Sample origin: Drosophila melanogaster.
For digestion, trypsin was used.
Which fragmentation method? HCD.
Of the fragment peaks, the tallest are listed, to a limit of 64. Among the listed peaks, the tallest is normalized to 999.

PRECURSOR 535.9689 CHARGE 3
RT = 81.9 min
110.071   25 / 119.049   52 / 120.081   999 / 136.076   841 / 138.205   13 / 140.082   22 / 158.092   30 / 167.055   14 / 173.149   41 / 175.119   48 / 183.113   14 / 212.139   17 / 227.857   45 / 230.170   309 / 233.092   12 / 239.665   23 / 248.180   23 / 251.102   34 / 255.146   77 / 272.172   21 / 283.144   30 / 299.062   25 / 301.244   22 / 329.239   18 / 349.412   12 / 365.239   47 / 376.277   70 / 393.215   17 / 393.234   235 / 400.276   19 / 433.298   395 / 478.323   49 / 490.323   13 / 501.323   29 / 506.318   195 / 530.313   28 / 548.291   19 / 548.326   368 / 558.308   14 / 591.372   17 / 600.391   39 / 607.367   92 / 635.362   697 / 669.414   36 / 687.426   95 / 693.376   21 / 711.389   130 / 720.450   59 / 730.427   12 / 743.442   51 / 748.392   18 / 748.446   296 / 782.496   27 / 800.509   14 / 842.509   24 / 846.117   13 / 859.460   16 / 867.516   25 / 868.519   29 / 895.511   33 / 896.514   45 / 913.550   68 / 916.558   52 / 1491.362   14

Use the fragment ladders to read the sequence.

The precursor ion at m/z 535.9689 carries charge 3+, so its neutral mass is 1604.885 Da.

y series, C-terminal end first, starting from the mass of water plus a proton (19.018):
y1 376.277: +357.259 = K(+229.16)
y2 433.298: +57.021 = G
y3 548.326: +115.028 = D
y4 711.389: +163.063 = Y
Delta (MH+ - last y): 894.50 = a gap of unknown composition

b series | from N-terminus | start H+ (1.007):
b1 393.234: +392.227 = Y with the terminal +229.16
b2 506.318: +113.084 = L/I
b3 635.362: +129.044 = E
b4 748.446: +113.084 = L/I
b5 895.511: +147.065 = F

The peptide matched here is (+229.16)-YIELFYDGK(+229.16); its mass is calculated as 1604.886 Da. The steps do not tell L from I, so the letters chosen there are not shown by the ladders.

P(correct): 99%
Peak annotations:
ion	m/z
y1 +K(+229.16)	376.277
y2 +G	433.298
y3 +D	548.326
y4 +Y	711.389
b1 +(+229.16)-Y	393.234
b2 +I	506.318
b3 +E	635.362
b4 +L	748.446
b5 +F	895.511
y3-H2O	530.313
y4-H2O	693.376
a1	365.239
a2	478.323
a3	607.367
a4	720.450
a5	867.516
immonium F	120.081
immonium Y	136.076
tag ion	230.170